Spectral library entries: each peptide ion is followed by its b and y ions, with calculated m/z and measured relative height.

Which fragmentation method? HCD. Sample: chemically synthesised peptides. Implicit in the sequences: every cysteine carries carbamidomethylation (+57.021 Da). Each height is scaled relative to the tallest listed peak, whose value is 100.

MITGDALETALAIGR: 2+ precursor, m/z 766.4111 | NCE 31
1287.6903[100] [y13]
830.4730[80] [y8]
943.5571[55] [y9]
701.4304[51] [y7]
1186.6426[49] [y12]
1014.5942[42] [y10]
245.1318[35] [b2]
232.1404[22] [y2]
600.3828[20] [y6]
416.2616[20] [y4]
1129.6212[18] [y11]
529.3456[15] [y5]
345.2245[14] [y3]
346.1795[9] [b3]
589.2650[8] [b6]
175.1190[6] [y1]
518.2279[5] [b5]
1400.7744[3] [y14]
403.2010[2] [b4]
644.3488[1] [y13^2+]
1003.4765[1] [b10]

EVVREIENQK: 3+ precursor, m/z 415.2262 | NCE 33
518.2569[100] [y4]
508.2802[85] [y8^2+]
458.7460[71] [y7^2+]
147.1128[71] [y1]
389.2143[54] [y3]
275.1714[31] [y2]
631.3409[13] [y5]
138.0893[11] [y2^2+]
760.3835[10] [y6]
557.8144[9] [y9^2+]
613.3304[8] [b5]
195.1108[6] [y3^2+]
229.1183[5] [b2]
484.2878[5] [b4]

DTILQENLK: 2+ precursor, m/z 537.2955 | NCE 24
744.4250[100] [y6]
631.3409[59] [y5]
857.5091[35] [y7]
217.0819[25] [b2]
330.1660[25] [b3]
429.2582[24] [y7^2+]
503.2824[16] [y4]
443.2500[10] [b4]
372.7162[5] [y6^2+]
147.1128[4] [y1]
374.2398[4] [y3]
927.4782[2] [b8]
260.1969[2] [y2]
571.3086[2] [b5]
479.7820[2] [y8^2+]
700.3512[1] [b6]
316.1741[1] [y5^2+]
814.3941[1] [b7]

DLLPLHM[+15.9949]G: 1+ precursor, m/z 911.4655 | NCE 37
360.1336[100] [y3]
229.1183[80] [b2]
342.2024[35] [b3]
223.0747[31] [y2]
570.2704[30] [y5]
439.2551[27] [b4]
689.3981[14] [b6]
473.2177[7] [y4]
552.3392[6] [b5]
683.3545[5] [y6]

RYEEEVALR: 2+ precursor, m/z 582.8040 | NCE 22
990.4891[100] [b8]
175.1190[89] [y1]
458.3085[84] [y4]
707.2995[83] [b5]
578.2569[65] [b4]
1008.4996[60] [y8]
449.2143[55] [b3]
587.3511[48] [y5]
877.4050[45] [b7]
716.3937[45] [y6]
439.2061[22] [b7^2+]